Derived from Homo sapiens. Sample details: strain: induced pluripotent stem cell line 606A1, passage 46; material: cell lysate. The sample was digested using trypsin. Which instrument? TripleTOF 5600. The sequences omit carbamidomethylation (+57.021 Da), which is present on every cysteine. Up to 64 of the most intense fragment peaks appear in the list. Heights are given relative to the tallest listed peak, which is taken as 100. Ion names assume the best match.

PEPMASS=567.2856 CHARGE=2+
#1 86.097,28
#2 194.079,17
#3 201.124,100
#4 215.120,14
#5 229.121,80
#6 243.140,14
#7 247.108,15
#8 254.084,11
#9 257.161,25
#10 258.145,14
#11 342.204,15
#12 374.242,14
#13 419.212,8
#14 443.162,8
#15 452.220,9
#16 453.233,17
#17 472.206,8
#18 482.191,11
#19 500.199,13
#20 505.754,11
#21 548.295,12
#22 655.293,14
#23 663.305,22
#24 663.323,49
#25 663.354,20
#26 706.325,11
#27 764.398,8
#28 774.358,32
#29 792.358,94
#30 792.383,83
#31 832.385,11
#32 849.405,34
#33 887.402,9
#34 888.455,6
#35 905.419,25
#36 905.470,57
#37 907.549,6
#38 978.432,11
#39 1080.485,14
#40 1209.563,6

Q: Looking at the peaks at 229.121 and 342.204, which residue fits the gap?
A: A gap of 113.083 fits leucine or isoleucine (L/I), residue mass 113.084.

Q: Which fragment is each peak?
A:
y3 +VQK	374.242
y5 +SS	548.295
y6 +D	663.323
y7 +E	792.383
y8 +I	905.470
y8++	453.233
b2 +DL	229.121
b3 +I	342.204
y2-H2O	257.161
y2-NH3	258.145
y7-H2O	774.358
b6-H2O	655.293
a2	201.124
immonium L/I	86.097

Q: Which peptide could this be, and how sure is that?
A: DLIEDSSVQK, confident, 99%